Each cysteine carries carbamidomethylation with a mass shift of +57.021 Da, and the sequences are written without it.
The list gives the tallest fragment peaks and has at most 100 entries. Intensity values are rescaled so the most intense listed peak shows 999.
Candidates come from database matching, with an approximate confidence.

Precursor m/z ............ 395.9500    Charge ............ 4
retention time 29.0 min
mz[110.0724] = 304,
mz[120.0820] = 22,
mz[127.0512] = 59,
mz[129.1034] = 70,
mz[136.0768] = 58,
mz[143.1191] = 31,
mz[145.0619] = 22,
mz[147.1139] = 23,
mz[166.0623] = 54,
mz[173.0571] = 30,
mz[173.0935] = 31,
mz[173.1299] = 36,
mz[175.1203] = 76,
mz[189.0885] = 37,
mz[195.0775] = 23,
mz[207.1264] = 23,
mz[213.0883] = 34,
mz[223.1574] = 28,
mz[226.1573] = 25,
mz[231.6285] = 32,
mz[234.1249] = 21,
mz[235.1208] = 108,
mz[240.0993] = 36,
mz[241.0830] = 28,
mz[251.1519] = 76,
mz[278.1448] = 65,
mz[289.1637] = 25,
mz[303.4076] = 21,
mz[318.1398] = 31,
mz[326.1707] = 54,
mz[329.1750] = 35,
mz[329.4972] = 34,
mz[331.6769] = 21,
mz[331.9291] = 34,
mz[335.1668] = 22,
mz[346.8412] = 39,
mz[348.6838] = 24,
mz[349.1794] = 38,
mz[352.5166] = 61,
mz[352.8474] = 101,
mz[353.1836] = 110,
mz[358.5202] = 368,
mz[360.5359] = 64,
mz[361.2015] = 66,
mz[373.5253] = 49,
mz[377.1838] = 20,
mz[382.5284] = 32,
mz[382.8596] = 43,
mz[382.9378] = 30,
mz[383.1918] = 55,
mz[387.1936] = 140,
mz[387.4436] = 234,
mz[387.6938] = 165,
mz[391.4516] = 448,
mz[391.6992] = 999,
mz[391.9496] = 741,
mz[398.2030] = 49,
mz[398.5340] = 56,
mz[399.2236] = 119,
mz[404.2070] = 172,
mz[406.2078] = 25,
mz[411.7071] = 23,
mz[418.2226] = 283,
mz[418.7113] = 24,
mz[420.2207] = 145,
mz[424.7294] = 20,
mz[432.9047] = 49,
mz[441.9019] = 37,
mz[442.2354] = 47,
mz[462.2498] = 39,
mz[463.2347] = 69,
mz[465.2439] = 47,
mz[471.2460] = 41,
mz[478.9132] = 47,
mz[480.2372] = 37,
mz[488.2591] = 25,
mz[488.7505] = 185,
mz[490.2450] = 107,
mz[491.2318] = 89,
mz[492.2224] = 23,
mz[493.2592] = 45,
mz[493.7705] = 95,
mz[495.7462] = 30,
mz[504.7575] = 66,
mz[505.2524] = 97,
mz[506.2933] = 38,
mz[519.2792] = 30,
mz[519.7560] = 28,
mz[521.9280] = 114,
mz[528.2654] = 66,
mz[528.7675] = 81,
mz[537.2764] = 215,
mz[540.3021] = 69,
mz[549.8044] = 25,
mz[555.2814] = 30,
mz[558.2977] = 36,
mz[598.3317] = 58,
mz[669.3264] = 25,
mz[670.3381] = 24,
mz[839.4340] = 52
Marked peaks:
m/z 175.1203: y_1 +R
m/z 361.2015: y_2 +W
m/z 418.2226: y_3 +G
m/z 555.2814: y_4 +H
m/z 278.1448: y_4^2
m/z 669.3264: y_5 +N
m/z 335.1668: y_5^2
m/z 839.4340: y_7 +GL
m/z 420.2207: y_7^2
m/z 488.7505: y_8^2 +H
m/z 326.1707: y_8^3
m/z 537.2764: y_9^2 +P
m/z 358.5202: y_9^3
m/z 404.2070: y_10^3 +H
m/z 303.4076: y_10^4
m/z 441.9019: y_11^3 +I
m/z 331.6769: y_11^4
m/z 383.1918: y_6-17^2
m/z 411.7071: y_7-17^2
m/z 480.2372: y_8-17^2
m/z 528.7675: y_9-17^2
m/z 240.0993: b_2-18
m/z 241.0830: b_2-17
m/z 353.1836: b_3-18
m/z 490.2450: b_4-18
m/z 491.2318: b_4-17
m/z 504.7575: b_9-18^2
m/z 505.2524: b_9-17^2
m/z 391.4516: precursor-18^4
m/z 391.6992: precursor-17^4
m/z 207.1264: internal-HP-28
m/z 223.1574: internal-IH-28
m/z 235.1208: internal-HP
m/z 251.1519: internal-IH
m/z 110.0724: Imm-H
m/z 391.9496: precursor-17^4 13C
m/z 442.2354: y_11^3 13C
Call: QEIHPHGLNHGWR
Estimated confidence: 0.90
Other candidates: none
Formula: C70H101N25O18; Precursor mass error: -3.0 ppm; Share of listed intensity explained: 63%; Bonds covered: 10 of 12; Source protein: mRNA export factor GLE1 (GLE1, Q53GS7); Protein positions: 591-603; Species: Homo sapiens

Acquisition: Sample from Homo sapiens. The digest was prepared with trypsin. Peptides were fragmented with HCD.